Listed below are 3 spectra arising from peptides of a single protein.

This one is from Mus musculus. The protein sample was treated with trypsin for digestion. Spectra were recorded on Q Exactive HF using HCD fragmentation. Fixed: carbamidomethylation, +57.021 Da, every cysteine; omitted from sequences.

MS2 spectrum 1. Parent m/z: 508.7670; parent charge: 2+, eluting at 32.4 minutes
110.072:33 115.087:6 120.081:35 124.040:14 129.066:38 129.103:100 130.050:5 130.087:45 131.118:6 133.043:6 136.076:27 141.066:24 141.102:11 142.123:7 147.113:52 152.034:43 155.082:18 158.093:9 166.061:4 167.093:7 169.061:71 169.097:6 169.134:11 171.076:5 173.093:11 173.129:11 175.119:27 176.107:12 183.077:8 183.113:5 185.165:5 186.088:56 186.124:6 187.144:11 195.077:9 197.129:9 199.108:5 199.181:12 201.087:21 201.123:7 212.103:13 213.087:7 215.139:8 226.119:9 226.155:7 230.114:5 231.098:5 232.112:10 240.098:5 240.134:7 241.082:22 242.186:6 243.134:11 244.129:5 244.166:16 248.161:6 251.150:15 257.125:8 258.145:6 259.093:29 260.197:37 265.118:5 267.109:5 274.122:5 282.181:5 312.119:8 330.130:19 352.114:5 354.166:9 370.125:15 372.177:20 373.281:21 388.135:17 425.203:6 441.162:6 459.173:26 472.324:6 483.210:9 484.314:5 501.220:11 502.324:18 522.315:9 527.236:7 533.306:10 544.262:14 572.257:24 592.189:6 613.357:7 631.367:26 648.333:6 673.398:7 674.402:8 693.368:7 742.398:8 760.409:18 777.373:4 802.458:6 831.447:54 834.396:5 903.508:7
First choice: GQAEEELIK [confident, 99%]
Identified fragments: 129.10 y1-H2O; 169.06 b2-NH3; 186.09 b2; 831.45 y7; 147.11 y1; 130.09 y1-NH3; 260.20 y2; 459.17 internal AEEE; 631.37 y5; 373.28 y3; 372.18 internal EEL; 330.13 internal AEE; 760.41 y6; 502.32 y4; 388.14 internal EEE; 370.13 internal EEE-H2O; 501.22 internal EEEL; 354.17 internal EEL-H2O; 158.09 a2; 742.40 y6-H2O; 312.12 internal AEE-H2O; 257.13 b3; 613.36 y5-H2O; 242.19 y2-H2O; 484.31 y4-H2O; 240.10 b3-NH3

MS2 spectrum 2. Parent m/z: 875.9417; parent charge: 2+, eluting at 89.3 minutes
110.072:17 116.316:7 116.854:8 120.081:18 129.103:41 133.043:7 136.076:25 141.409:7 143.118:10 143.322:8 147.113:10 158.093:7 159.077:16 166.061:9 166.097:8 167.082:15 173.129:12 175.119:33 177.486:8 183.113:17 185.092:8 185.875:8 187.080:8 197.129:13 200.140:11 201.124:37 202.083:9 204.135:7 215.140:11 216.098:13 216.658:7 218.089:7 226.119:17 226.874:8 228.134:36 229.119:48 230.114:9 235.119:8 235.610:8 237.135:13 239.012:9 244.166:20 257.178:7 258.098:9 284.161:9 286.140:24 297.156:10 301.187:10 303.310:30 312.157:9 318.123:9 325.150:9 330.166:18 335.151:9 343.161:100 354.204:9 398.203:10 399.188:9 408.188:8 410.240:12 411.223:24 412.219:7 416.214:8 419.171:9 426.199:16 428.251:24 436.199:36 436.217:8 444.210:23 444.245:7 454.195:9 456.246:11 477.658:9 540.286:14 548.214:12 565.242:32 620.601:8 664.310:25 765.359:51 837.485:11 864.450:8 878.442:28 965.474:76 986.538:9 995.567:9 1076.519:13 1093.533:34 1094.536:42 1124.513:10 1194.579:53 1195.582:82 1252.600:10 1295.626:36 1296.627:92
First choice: GGLDLTTQSLTVETCR [confident, 99%]
Identified fragments: 343.16 b4; 965.47 y8; 1194.58 y10; 765.36 y6; 1094.54 y9 iso1; 436.20 y3; 228.13 b3; 1295.63 y11; 1093.53 y9; 175.12 y1; 565.24 y4; 878.44 y7; 664.31 y5; 286.14 internal GLD; 428.25 a5; 330.17 internal DLT; 548.21 y4-NH3; 456.25 b5; 200.14 a3; 325.15 b4-H2O; 335.15 y2; 419.17 y3-NH3; 318.12 y2-NH3; 312.16 internal DLT-H2O; 158.09 y1-NH3; 444.25 internal LTTQ; 133.04 immonium C(cam)

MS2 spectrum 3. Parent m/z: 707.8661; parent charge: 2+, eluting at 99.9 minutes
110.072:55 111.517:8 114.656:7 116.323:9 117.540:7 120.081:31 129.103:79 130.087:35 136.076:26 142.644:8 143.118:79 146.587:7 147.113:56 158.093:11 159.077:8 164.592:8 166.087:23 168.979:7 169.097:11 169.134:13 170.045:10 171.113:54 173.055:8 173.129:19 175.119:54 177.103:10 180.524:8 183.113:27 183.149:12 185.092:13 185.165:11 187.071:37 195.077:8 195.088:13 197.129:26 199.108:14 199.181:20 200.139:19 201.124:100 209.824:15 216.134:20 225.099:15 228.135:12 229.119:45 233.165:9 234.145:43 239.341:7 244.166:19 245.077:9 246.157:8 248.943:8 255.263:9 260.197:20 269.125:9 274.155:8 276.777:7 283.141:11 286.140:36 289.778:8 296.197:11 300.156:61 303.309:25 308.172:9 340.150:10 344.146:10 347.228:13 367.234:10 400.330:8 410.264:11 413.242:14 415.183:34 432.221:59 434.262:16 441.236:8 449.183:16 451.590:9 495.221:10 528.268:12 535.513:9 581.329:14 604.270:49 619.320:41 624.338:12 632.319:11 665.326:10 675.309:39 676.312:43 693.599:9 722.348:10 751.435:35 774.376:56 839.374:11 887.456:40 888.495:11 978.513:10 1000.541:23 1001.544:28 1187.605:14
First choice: DLGELLVAGDQER [confident, 99%]
Identified fragments: 201.12 a2; 300.16 internal LGE; 432.22 y3; 774.38 y7; 175.12 y1; 604.27 y5; 229.12 b2; 887.46 y8; 675.31 y6; 286.14 b3; 415.18 b4; 1001.54 y9 iso1; 1000.54 y9; 413.24 internal LGEL; 528.27 b5; 228.14 internal VAG; 158.09 y1-NH3

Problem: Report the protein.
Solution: Leucine-rich repeat-containing protein 45 (Lrrc45, Q8CIM1).

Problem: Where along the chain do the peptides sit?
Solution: GGLDLTTQSLTVETCR (33-48), DLGELLVAGDQER (321-333), GQAEEELIK (481-489).

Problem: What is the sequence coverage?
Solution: Covered residues: 38/670 (6%).